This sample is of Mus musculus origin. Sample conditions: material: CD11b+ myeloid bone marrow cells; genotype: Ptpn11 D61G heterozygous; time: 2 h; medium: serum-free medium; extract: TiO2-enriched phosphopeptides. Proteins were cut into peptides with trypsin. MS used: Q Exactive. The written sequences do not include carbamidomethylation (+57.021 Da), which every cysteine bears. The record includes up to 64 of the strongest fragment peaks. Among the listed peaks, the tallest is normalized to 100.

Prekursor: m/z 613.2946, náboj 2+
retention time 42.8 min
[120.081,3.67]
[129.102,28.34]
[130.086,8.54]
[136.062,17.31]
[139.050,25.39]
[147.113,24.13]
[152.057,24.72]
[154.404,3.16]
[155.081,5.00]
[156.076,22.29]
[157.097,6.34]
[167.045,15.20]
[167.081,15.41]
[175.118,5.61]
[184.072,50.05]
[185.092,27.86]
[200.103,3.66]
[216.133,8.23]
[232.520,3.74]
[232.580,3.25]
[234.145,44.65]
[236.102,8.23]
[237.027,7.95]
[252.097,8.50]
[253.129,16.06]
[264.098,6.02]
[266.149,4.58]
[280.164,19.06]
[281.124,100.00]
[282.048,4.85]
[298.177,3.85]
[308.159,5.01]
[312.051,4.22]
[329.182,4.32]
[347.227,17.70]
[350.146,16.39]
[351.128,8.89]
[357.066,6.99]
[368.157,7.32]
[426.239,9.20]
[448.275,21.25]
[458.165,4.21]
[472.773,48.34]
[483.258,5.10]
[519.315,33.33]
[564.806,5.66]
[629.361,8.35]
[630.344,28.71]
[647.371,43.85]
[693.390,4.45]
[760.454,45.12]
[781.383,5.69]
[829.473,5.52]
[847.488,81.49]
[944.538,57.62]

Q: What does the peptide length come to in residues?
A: It has 11 residues.

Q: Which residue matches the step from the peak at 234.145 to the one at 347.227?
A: Gap 113.082: leucine or isoleucine (L/I), residue mass 113.084.

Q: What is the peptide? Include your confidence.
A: S(ph)NPSIQATLSK (prob. 0.99)

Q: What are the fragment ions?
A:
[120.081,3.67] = ?
[129.102,28.34] = y1-H2O
[130.086,8.54] = y1-NH3
[136.062,17.31] = ?
[139.050,25.39] = ?
[147.113,24.13] = y1
[152.057,24.72] = ?
[154.404,3.16] = ?
[155.081,5.00] = ?
[156.076,22.29] = ?
[157.097,6.34] = PS-CO internal
[167.045,15.20] = ?
[167.081,15.41] = PS-H2O internal
[175.118,5.61] = ?
[184.072,50.05] = b2-H3PO4
[185.092,27.86] = PS internal
[200.103,3.66] = QA internal
[216.133,8.23] = y2-H2O
[232.520,3.74] = ?
[232.580,3.25] = ?
[234.145,44.65] = y2
[236.102,8.23] = ?
[237.027,7.95] = ?
[252.097,8.50] = ?
[253.129,16.06] = ?
[264.098,6.02] = ?
[266.149,4.58] = ?
[280.164,19.06] = PSI-H2O internal
[281.124,100.00] = b3-H3PO4
[282.048,4.85] = b2
[298.177,3.85] = PSI internal
[308.159,5.01] = ?
[312.051,4.22] = ?
[329.182,4.32] = SIQ internal
[347.227,17.70] = y3
[350.146,16.39] = ?
[351.128,8.89] = ?
[357.066,6.99] = ?
[368.157,7.32] = b4-H3PO4
[426.239,9.20] = ?
[448.275,21.25] = y4
[458.165,4.21] = ?
[472.773,48.34] = y9²⁺
[483.258,5.10] = ?
[519.315,33.33] = y5
[564.806,5.66] = ?
[629.361,8.35] = y6-H2O
[630.344,28.71] = y6-NH3
[647.371,43.85] = y6
[693.390,4.45] = ?
[760.454,45.12] = y7
[781.383,5.69] = b8-H3PO4
[829.473,5.52] = y8-H2O
[847.488,81.49] = y8
[944.538,57.62] = y9

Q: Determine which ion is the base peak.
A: m/z 281.124: b3-H3PO4, the first 3 residues (SNP), charge 1+ after loss of phosphoric acid.

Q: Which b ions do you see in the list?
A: b2.

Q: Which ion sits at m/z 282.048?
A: At m/z 282.048 the ion is b2, which denotes the first 2 residues (SN), charge 1+.